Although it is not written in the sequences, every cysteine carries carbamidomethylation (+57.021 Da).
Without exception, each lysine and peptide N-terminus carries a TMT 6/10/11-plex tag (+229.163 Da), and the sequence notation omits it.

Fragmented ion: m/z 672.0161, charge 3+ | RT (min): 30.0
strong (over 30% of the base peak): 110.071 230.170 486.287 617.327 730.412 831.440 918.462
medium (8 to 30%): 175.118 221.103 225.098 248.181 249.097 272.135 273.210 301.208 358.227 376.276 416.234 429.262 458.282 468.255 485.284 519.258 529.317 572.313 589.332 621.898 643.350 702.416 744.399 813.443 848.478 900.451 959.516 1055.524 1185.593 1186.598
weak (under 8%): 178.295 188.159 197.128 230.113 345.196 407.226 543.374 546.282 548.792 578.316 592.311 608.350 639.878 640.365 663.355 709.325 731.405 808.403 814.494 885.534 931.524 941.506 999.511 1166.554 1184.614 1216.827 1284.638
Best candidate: AGAGMITQHSSTASPVNR [99%]
Elemental formula: C80[13C]4H141N26[15N]O28S | Explained intensity: 74% | Backbone bonds with an ion: 14 of 17 | Taxon: Mus musculus | Precursor neutral mass: 2013.026 Da
Marked peaks: 110.071 immonium H; 175.118 y1; 197.128 internal-PV; 225.098 internal-HS; 230.113 internal-TQ; 230.170 cleaved tag; 272.135 y2-NH3; 273.210 a1; 301.208 b1; 358.227 b2; 429.262 b3; 468.255 y4-NH3; 485.284 y4; 486.287 b4; 519.258 y10-H2O^2; 548.792 b9^2; 572.313 y5; 589.332 a5; 592.311 b10^2; 617.327 b5; 643.350 y6; 702.416 a6; 730.412 b6; 744.399 y7; 813.443 b7-H2O; 831.440 y8; 900.451 y9-H2O; 918.462 y9; 931.524 a8; 941.506 b8-H2O; 959.516 b8; 1055.524 y10; 1166.554 y11-NH3; 1284.638 y12

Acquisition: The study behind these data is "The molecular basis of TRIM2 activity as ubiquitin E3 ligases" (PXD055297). Species listed for the study: Homo sapiens and Mus musculus. Recorded for this sample: method: TMT isobaric labelling, high pH reversed-phase fractionation, nanoLC-MS/MS DDA; fraction: fraction 10. The sample was digested using trypsin. Method used for fragmentation: HCD.